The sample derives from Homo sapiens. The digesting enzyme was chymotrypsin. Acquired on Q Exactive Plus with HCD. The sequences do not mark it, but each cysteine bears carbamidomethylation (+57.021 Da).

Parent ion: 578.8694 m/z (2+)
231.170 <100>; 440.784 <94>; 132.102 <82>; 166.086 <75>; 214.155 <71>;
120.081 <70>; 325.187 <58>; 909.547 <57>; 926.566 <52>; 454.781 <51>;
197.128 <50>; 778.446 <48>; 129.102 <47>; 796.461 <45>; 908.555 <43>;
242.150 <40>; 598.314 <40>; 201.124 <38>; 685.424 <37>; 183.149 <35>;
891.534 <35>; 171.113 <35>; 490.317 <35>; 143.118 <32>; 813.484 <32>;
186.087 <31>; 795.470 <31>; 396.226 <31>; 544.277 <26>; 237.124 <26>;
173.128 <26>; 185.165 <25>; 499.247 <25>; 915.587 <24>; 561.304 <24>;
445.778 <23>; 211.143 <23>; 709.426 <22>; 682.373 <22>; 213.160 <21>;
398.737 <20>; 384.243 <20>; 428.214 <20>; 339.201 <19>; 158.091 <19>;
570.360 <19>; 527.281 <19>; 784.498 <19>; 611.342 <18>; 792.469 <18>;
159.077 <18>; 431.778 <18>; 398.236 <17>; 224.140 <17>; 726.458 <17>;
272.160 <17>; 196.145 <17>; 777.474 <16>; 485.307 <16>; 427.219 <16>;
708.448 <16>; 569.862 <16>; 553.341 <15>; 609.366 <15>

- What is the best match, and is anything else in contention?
  1) QLSKLGVSLVL (confidence 99%)

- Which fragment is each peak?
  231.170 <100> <y2>; 440.784 <94> <?>; 132.102 <82> <y1>; 166.086 <75> <?>; 214.155 <71> <a2>;
120.081 <70> <?>; 325.187 <58> <?>; 909.547 <57> <b9-NH3>; 926.566 <52> <b9>; 454.781 <51> <b9-H2O++>;
197.128 <50> <?>; 778.446 <48> <?>; 129.102 <47> <?>; 796.461 <45> <b8-NH3>; 908.555 <43> <b9-H2O>;
242.150 <40> <b2>; 598.314 <40> <?>; 201.124 <38> <?>; 685.424 <37> <?>; 183.149 <35> <?>;
891.534 <35> <?>; 171.113 <35> <?>; 490.317 <35> <?>; 143.118 <32> <?>; 813.484 <32> <b8>;
186.087 <31> <?>; 795.470 <31> <b8-H2O>; 396.226 <31> <?>; 544.277 <26> <?>; 237.124 <26> <?>;
173.128 <26> <?>; 185.165 <25> <?>; 499.247 <25> <?>; 915.587 <24> <y9>; 561.304 <24> <?>;
445.778 <23> <?>; 211.143 <23> <?>; 709.426 <22> <b7-NH3>; 682.373 <22> <?>; 213.160 <21> <y2-H2O>;
398.737 <20> <?>; 384.243 <20> <?>; 428.214 <20> <?>; 339.201 <19> <?>; 158.091 <19> <?>;
570.360 <19> <b5>; 527.281 <19> <?>; 784.498 <19> <?>; 611.342 <18> <?>; 792.469 <18> <?>;
159.077 <18> <?>; 431.778 <18> <?>; 398.236 <17> <b8-H2O++>; 224.140 <17> <b2-H2O>; 726.458 <17> <b7>;
272.160 <17> <?>; 196.145 <17> <?>; 777.474 <16> <?>; 485.307 <16> <?>; 427.219 <16> <?>;
708.448 <16> <?>; 569.862 <16> <precursor-H2O++>; 553.341 <15> <?>; 609.366 <15> <b6-H2O>